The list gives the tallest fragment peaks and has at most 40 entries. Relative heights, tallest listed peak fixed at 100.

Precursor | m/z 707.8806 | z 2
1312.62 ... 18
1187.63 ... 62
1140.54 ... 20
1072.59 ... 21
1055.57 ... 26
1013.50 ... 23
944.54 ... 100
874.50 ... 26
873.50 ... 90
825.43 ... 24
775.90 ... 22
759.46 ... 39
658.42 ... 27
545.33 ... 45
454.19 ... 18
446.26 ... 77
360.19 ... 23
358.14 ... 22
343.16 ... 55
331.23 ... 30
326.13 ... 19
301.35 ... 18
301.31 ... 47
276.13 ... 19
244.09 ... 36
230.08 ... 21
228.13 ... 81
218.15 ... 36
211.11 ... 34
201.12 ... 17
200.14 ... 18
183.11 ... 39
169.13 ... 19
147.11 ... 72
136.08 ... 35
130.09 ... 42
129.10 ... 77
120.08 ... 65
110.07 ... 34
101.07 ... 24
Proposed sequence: LNDQANTLVDLAK (secure, 99%)
Molecular formula: C60H103N17O22 | Calculated mass: 1413.7464 Da | Mass error: +0.2 ppm | Bonds covered: 11 of 12 | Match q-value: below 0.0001 | Protein: Small conductance calcium-activated potassium channel protein 2 (Kcnn2, P58390) | Position in protein: 732-744 | Protein's organism: Mus musculus | Order not fixed by the main ion series: L1-N2
Explained peaks:
147.11 y1
218.15 y2
331.23 y3
446.26 y4
545.33 y5
658.42 y6
759.46 y7
873.50 y8
944.54 y9
1187.63 y11
228.13 b2
343.16 b3
129.10 y1-H2O
130.09 y1-NH3
201.12 y2-NH3
1055.57 y10-NH3
211.11 b2-NH3
326.13 b3-NH3
454.19 b4-NH3
200.14 a2
230.08 int(ND)
244.09 int(DQ)
358.14 int(NDQ)
101.07 imm Q

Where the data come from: Derived from Mus musculus. Sample conditions: strain: C57BL/10J; extract: SDS lysate, MED FASP LysC and trypsin digest. Digestion was done with trypsin. Fragment spectra were generated by HCD and measured on Q Exactive HF.